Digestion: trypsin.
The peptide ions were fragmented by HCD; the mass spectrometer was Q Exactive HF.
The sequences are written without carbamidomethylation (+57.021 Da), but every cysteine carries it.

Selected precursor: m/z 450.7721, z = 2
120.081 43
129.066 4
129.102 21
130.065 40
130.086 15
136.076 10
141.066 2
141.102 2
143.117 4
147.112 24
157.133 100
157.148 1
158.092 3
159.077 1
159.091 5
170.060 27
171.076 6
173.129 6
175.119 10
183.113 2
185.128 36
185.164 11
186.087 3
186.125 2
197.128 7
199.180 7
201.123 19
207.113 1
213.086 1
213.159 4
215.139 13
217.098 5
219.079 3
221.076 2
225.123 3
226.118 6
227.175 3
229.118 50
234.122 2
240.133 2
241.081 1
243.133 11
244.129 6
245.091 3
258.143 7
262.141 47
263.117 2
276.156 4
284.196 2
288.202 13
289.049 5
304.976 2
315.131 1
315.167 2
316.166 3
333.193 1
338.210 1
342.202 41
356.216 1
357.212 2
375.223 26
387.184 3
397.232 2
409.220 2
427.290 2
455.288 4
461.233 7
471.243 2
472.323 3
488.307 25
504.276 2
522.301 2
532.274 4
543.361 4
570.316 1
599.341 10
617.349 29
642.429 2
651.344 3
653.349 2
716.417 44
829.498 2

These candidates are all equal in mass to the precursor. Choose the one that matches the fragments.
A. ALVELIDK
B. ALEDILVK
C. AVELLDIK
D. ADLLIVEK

ALVELIDK (A). Number of matched b and y ions: 9 for A, 4 for B, 4 for C and 5 for D.

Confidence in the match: 99%
Fragment annotation: y1-H2O = 129.10 | y1-NH3 = 130.09 | y1 = 147.11 | a2 = 157.13 | b2 = 185.13 | internal LV-CO = 185.16 | internal LI-CO = 199.18 | internal VE-CO = 201.12 | internal LV = 213.16 | internal EL-CO = 215.14 | internal EL-H2O = 225.12 | internal LI = 227.18 | internal VE = 229.12 | internal EL = 243.13 | y2-H2O = 244.13 | y2 = 262.14 | b3 = 284.20 | internal LVE = 342.20 | internal ELI = 356.22 | y3-H2O = 357.21 | y3 = 375.22 | internal LVEL = 455.29 | internal ELID = 471.24 | y4 = 488.31 | y5-H2O = 599.34 | y5 = 617.35 | y6 = 716.42 | y7 = 829.50